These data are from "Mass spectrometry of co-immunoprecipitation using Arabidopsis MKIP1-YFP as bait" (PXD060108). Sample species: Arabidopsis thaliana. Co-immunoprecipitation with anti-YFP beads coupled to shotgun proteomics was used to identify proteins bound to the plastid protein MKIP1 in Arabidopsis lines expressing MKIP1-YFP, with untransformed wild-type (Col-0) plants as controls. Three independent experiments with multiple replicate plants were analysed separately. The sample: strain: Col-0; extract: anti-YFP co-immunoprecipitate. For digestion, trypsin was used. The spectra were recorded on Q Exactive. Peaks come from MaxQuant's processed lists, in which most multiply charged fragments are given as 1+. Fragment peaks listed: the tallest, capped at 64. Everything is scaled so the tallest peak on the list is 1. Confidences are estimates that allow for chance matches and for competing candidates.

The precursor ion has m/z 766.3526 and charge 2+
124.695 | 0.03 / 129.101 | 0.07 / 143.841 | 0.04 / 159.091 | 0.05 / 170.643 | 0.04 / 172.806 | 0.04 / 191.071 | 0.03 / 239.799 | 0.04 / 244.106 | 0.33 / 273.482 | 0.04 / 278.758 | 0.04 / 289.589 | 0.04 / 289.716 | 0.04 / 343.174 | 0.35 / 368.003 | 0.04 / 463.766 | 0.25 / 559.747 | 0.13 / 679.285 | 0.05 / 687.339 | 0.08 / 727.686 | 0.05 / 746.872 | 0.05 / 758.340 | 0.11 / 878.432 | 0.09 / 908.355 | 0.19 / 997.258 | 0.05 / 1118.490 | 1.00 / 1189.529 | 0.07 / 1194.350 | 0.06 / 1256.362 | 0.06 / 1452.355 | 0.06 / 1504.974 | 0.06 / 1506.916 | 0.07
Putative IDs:
* WGVAPIGGDDADSSGK: very likely, 90%
Modified residues: none
Theoretical neutral mass: 1530.6951 Da
Cleavages seen: 5 of 15
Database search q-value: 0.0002
Order not fixed by the main ion series: W1-G2, P5-I6, G7-D9, D10-K16
Ion assignments: y(1)-H2O+ (129.101); immonium W (159.091); b(2)+ (244.106); b(3)+ (343.174); y(12)++ (559.747); y(7)+ (679.285); y(10)+ (908.355); y(12)+ (1118.490); y(13)+ (1189.529)